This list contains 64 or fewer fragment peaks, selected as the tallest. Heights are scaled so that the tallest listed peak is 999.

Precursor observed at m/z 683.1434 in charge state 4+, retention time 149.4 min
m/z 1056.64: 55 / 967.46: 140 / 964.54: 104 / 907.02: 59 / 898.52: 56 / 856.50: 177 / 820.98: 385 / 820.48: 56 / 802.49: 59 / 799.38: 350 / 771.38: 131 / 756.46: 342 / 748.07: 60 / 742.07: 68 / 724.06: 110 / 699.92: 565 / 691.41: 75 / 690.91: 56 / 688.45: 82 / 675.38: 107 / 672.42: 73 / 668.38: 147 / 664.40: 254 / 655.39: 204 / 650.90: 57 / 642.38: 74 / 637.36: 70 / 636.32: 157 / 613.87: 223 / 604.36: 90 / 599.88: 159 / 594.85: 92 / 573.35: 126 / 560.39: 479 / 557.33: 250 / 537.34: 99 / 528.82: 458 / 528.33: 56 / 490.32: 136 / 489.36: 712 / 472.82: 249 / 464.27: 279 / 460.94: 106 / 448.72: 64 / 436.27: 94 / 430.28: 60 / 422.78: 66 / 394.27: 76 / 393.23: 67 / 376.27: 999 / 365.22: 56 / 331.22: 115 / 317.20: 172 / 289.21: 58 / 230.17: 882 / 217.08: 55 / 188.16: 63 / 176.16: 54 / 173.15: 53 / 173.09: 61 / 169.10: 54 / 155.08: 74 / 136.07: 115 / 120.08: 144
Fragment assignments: 376.27 -> y1+; 230.17 -> cleaved tag; 489.36 -> y2+; 699.92 -> b10++; 560.39 -> y3+; 528.82 -> b6++; 820.98 -> b12++; 756.46 -> b11++; 664.40 -> b9++; 557.33 -> b7++; 613.87 -> b8++; 655.39 -> b9-H2O++; 856.50 -> b13++; 331.22 -> b1+; 964.54 -> b15++; 688.45 -> y4+; 394.27 -> b3++; 691.41 -> b10-H2O++ isotope; 155.08 -> internal GP; 422.78 -> b4++; 173.09 -> internal TA; 430.28 -> b2+; 802.49 -> y5+; 907.02 -> b14++; 690.91 -> b10-H2O++; 1056.64 -> b6+; 217.08 -> internal TD
Proposed peptide: (+229.16)-TVK(+229.16)GPDGLTALEATDNQAIK(+229.16) (99%)
Elemental formula: C111[13C]12H208N27[15N]3O38; Theoretical neutral mass: 2728.5579 Da; Explained intensity: 63%; Bond coverage: 18 of 19; Measured neutral mass: 2728.544 Da

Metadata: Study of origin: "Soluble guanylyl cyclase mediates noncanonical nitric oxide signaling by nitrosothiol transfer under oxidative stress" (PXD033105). Species listed for the study: Mus musculus and Rattus norvegicus. Cleavage enzyme: trypsin. Run on Q Exactive HF.